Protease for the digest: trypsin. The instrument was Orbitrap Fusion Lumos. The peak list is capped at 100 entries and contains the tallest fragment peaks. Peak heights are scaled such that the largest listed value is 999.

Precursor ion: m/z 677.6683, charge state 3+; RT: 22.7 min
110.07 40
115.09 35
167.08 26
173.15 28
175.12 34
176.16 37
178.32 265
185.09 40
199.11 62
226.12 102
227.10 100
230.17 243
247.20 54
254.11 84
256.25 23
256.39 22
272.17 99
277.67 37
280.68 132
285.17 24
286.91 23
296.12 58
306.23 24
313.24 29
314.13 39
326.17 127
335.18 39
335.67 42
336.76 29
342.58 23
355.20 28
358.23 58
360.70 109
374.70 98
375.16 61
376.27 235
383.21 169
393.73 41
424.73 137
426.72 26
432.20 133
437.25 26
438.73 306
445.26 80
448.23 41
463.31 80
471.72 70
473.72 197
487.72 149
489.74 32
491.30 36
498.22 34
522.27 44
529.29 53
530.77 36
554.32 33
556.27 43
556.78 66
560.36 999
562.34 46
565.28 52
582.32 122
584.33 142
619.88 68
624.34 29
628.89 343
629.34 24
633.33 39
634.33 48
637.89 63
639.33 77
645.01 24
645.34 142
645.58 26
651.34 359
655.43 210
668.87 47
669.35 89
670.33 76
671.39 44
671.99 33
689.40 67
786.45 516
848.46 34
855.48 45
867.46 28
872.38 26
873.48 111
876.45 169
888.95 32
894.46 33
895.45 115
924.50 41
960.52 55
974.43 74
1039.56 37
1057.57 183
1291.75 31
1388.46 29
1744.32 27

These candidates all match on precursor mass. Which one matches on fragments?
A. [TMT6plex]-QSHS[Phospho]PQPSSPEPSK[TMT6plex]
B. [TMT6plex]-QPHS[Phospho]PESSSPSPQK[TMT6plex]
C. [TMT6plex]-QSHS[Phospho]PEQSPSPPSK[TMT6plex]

[TMT6plex]-QSHS[Phospho]PQPSSPEPSK[TMT6plex], labeled A. The counts of b and y ions that match are 18 for A, 2 for B and 8 for C.

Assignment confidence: 99%
Peak assignments: {"560.36": "y3", "786.45": "y5", "651.34": "b4-98", "438.73": "b6-98(2+)", "230.17": "whole tag", "376.27": "y1", "1057.57": "y8", "876.45": "b6-98", "487.72": "b6(2+)", "280.68": "y3(2+)", "326.17": "b4-98(2+)", "582.32": "b3", "873.48": "y6", "226.12": "int. PQ", "227.10": "int. PE", "272.17": "y3-17(2+)", "374.70": "b5-98(2+)", "463.31": "y2", "445.26": "b2", "974.43": "b6", "689.40": "y4", "199.11": "int. PE-28", "375.16": "b4(2+)", "358.23": "b1", "296.12": "int. SPE-18", "960.52": "y7", "529.29": "y8(2+)", "855.48": "y6-18", "671.39": "y4-18", "393.73": "y5(2+)", "110.07": "imm H", "185.09": "int. PS", "314.13": "int. SPE", "633.33": "y10-17(2+)", "1039.56": "y8-18", "530.77": "b8-98(2+)", "498.22": "int. PSSPE", "554.32": "a3", "671.99": "precursor-17(3+)", "167.08": "int. PS-18", "437.25": "y6(2+)", "645.01": "precursor-98(3+)"}